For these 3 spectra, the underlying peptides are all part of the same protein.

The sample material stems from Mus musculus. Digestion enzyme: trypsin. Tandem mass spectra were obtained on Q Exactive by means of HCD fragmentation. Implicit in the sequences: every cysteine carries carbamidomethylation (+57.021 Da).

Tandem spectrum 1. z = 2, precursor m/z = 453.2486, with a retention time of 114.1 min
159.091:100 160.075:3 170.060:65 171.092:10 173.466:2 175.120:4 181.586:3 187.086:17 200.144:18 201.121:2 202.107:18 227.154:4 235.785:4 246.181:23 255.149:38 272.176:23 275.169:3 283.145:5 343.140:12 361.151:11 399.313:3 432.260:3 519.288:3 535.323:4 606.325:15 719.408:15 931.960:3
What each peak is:
159.091: W immonium
246.181: y2
272.176: a2
719.408: y6
606.325: y5
343.140: internal SSW-H2O
361.151: internal SSW
432.260: y3
519.288: y4
201.121: internal LS
Proposed peptide: WLSSWVK [firm, 99%]

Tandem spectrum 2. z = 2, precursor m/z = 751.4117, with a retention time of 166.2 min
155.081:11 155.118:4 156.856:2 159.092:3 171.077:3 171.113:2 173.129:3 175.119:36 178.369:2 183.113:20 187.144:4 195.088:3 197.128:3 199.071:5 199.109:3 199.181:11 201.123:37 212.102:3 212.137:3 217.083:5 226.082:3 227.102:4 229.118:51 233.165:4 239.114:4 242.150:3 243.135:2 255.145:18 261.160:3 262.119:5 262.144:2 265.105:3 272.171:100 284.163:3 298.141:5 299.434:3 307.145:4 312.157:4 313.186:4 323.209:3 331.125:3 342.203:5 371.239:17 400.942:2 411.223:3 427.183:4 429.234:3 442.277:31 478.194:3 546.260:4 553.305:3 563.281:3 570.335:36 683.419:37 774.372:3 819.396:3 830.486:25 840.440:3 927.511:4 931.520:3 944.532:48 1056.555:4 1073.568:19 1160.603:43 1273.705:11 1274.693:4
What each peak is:
272.171: y2
229.118: b2
944.532: y8
1160.603: y10
201.123: a2
683.419: y6
175.119: y1
570.335: y5
442.277: y4
830.486: y7
1073.568: y9
255.145: y2-NH3
371.239: y3
262.119: internal NF
217.083: internal SE
199.071: internal SE-H2O
342.203: b3
233.165: internal FL-CO
1056.555: y9-NH3
313.186: internal LQA
927.511: y8-NH3
478.194: internal SENF
411.223: b4-H2O
819.396: b7
331.125: internal SEN
197.128: internal VP
261.160: internal FL
429.234: b4
242.150: internal LQ
553.305: y5-NH3
171.113: internal AV
Proposed peptide: LDLSENFLQAVPR [good, 90%]

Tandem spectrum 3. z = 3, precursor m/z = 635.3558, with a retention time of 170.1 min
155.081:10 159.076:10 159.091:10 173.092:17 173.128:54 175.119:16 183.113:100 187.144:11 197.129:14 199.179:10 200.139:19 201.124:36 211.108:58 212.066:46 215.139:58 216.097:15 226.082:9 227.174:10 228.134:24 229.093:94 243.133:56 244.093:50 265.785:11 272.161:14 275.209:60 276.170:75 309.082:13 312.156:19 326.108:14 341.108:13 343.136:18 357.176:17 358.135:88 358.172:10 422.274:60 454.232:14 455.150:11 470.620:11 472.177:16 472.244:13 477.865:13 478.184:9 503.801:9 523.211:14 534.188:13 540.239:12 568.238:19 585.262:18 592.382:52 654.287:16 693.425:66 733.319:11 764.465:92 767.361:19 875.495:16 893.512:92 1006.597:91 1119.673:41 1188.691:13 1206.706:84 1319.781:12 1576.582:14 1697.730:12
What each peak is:
183.113: internal IS-H2O
229.093: internal NN
764.465: y7
893.512: y8
1006.597: y9
358.135: internal NNE
1206.706: y11
276.170: internal FK
693.425: y6
422.274: y3
275.209: y2
211.108: b2-NH3
215.139: internal EI-CO
243.133: internal EI
173.128: internal IS-CO
592.382: y5
244.093: internal NE
1119.673: y10
201.124: internal IS
228.134: b2
767.361: b7-H2O
200.139: a2
568.238: b5-NH3
585.262: b5
343.136: internal NNN
357.176: internal NEI
173.092: internal AT
875.495: y8-H2O
472.177: internal NNNE
216.097: internal NE-CO
272.161: internal TGL
1188.691: y11-H2O
1319.781: y12
199.179: internal IL-CO
227.174: internal IL
155.081: internal AT-H2O
159.076: internal TG
226.082: internal NE-H2O
503.801: y9++
Proposed peptide: LNNNEISILEATGLFKK [firm, 99%]

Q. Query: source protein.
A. Slit homolog 1 protein (Slit1, Q80TR4).